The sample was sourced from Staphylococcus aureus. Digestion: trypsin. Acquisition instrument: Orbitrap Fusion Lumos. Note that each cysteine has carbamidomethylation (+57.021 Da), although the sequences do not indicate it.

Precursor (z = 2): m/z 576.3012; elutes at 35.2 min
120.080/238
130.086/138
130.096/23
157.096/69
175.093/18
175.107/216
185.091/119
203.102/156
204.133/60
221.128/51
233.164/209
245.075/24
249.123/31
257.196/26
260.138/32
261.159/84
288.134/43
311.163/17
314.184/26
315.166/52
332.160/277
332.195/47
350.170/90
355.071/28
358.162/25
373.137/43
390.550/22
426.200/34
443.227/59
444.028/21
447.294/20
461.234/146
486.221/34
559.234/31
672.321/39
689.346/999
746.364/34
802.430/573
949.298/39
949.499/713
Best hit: TTFIIDEQGK - 99%
Precursor mass error: +0.7 ppm | Explained intensity: 91% | Bond coverage: 6 of 9 | Neutral mass: 1150.588 Da | Residues the ladder does not order: I5-D6, G9-K10
Labelled peaks:
- Imm-F, 120.080
- y1-NH3, 130.086
- a2, 175.107
- b2-H2O, 185.091
- b2, 203.102
- y2, 204.133
- TF-CO internal, 221.128
- FI-CO internal, 233.164
- DE internal, 245.075
- TF internal, 249.123
- FI internal, 261.159
- y3-H2O, 314.184
- y3-NH3, 315.166
- b3-H2O, 332.160
- y3, 332.195
- b3, 350.170
- IDE internal, 358.162
- DEQ internal, 373.137
- y4-H2O, 443.227
- y4, 461.234
- IDEQ internal, 486.221
- y5-NH3, 559.234
- y6-NH3, 672.321
- y6, 689.346
- y7, 802.430
- y8, 949.499